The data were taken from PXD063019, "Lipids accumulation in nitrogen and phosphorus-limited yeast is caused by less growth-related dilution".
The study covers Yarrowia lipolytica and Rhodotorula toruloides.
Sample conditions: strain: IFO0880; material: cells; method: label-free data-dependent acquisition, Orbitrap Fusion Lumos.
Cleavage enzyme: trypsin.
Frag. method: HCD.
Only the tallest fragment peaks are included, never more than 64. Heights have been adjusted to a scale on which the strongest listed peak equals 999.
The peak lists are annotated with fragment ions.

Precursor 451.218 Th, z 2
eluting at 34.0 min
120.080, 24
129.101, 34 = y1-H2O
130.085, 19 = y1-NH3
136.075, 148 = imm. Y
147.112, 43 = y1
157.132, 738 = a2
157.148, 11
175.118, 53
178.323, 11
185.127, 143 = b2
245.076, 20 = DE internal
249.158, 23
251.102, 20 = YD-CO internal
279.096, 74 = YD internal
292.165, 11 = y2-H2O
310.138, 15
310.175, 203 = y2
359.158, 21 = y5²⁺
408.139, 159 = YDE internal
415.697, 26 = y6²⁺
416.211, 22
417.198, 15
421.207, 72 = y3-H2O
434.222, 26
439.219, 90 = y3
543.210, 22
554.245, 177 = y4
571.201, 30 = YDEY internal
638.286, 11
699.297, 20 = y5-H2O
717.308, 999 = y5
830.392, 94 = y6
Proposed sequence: ALYDEYK
Certainty: high
PTMs: none | Molecular formula: C42H60N8O14 | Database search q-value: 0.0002 | Protein's organism: Rhodotorula toruloides